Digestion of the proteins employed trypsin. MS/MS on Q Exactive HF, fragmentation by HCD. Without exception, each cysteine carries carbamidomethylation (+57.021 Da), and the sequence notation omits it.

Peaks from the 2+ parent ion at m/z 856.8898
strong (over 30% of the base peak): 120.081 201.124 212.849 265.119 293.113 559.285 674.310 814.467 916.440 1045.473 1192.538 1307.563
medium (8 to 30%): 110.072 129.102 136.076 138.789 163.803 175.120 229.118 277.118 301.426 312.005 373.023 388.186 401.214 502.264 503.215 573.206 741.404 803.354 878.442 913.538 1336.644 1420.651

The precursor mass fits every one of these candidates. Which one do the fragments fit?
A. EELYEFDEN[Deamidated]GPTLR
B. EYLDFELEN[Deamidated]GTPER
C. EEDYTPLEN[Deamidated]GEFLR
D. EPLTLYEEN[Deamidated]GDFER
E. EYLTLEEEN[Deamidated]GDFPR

B - EYLDFELEN[Deamidated]GTPER. How many b and y ions match? 1 for A, 12 for B, 1 for C, 1 for D and 4 for E.

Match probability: 99%
Labelled peaks:
175.120  y1
401.214  y3
502.264  y4
559.285  y5
674.310  y6
803.354  y7
916.440  y8
1045.473  y9
1192.538  y10
1307.563  y11
1420.651  y12
293.113  b2
388.186  b3-H2O
503.215  b4-H2O
265.119  a2
201.124  int LD-CO
229.118  int LD
277.118  int FE
120.081  immonium F
136.076  immonium Y